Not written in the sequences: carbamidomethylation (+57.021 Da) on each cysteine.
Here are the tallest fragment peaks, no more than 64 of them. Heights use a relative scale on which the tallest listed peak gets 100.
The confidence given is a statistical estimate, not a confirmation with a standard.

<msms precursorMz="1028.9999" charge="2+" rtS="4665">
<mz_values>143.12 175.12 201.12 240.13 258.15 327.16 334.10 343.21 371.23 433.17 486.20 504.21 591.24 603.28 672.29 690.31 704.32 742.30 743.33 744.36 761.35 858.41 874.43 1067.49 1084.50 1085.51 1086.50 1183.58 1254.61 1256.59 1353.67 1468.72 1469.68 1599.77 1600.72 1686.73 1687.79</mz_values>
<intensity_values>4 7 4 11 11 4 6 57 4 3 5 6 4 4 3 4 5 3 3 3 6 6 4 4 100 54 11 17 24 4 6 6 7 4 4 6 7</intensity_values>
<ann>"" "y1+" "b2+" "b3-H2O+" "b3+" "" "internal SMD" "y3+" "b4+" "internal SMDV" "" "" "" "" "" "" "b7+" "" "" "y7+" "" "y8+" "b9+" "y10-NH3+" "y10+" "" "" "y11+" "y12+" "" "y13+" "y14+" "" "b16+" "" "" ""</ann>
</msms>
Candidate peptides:
* LSGISMDVAVPENTGQDPAR - 99%
Calculated mass: 2055.9895 Da | Intensity explained: 67% | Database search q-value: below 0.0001 | From protein: Heparan sulfate proteoglycan 2 (Hspg2, F1LTJ5) | Organism: Rattus norvegicus | Order not shown by the fragments: L1-S2, S5-M6, P11-E12, T14-Q16, P18-A19

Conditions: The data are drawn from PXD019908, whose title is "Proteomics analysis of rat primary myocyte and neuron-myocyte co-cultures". The analysed material came from Rattus norvegicus. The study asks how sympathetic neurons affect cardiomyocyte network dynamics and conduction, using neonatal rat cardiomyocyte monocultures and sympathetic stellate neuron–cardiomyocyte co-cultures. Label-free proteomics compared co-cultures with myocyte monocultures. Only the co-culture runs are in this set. Proteolysis: trypsin. Source instrument: Q Exactive.